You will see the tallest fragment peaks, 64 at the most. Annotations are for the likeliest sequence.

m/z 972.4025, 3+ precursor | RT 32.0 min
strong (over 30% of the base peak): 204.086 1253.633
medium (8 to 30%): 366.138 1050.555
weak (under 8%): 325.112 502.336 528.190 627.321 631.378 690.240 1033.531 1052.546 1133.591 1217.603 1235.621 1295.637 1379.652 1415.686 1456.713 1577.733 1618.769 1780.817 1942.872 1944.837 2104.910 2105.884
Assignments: y4 at 502.336, y5 at 631.378, HexNAc oxonium at 204.086, HexHexNAc oxonium at 366.138, Hex2HexNAc oxonium at 528.190, Y1++ at 627.321, Y0 at 1050.555, Y1 at 1253.633, Y2 at 1456.713, Y3 at 1618.769, Y4 at 1780.817, Y5 at 1942.872
Leading candidate: SAFN[Glycan:HexNAc2Hex9]ETLLR [very likely]
PTMs: an N-glycan of composition HexNAc2Hex9 on N4
Precursor mass error: +0.3 ppm
Bonds covered: 2 of 8
Measured neutral mass: 2914.186 Da

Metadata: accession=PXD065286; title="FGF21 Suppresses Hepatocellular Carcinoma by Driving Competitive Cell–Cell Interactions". Origin (species): Canis lupus familiaris. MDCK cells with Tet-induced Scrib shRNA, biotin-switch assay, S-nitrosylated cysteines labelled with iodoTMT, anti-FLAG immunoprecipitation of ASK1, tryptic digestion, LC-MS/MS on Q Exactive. Sample details: strain: MDCK; material: cells; genotype: FLAG-tagged ASK1 stable expression with tetracycline-inducible Scrib shRNA; extract: biotin switch, anti-FLAG immunoprecipitation of ASK1, trypsin digest. Digestion of the proteins employed trypsin. Run on Q Exactive.